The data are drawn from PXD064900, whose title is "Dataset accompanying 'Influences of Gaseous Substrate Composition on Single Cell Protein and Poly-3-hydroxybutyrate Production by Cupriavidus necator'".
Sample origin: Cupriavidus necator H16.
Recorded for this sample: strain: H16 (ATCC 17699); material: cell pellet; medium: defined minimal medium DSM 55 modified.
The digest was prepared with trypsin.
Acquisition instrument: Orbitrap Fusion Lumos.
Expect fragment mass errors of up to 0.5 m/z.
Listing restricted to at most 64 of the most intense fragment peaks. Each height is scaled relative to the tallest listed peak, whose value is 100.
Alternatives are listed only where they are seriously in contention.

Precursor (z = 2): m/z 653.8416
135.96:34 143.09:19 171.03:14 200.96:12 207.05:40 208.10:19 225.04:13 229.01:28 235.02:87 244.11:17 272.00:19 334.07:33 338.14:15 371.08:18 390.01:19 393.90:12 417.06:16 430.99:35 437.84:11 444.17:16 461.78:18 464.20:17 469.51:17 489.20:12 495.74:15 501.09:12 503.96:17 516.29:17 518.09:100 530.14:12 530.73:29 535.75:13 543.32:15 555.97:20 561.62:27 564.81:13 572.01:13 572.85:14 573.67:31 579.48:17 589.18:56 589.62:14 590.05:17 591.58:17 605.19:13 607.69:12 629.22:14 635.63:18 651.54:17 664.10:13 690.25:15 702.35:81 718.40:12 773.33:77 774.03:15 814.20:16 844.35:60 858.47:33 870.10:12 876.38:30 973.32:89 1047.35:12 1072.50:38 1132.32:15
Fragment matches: 430.99 is y3+, 518.09 is y4+, 589.18 is y5+, 702.35 is y6+, 773.33 is y7+, 844.35 is y8+, 973.32 is y9+, 1072.50 is y10+, 235.02 is b2+, 334.07 is b3+, 605.19 is b6+, 718.40 is b7+, 876.38 is b9+, 1132.32 is b11+, 207.05 is a2+, 690.25 is a7+, 135.96 is Y immonium
Possible peptides:
- AYVEAALASQQR (confident)
Elemental formula: C56H91N17O19; Theoretical neutral mass: 1305.6677 Da; Error: +0.7 ppm; Intensity explained: 51%; Bonds covered: 9 of 11; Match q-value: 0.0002; Source protein: CTP synthase (pyrG, Q0KCE5); Protein's organism: Cupriavidus necator; Neutral mass: 1305.669 Da; Order not shown by the fragments: A1-Y2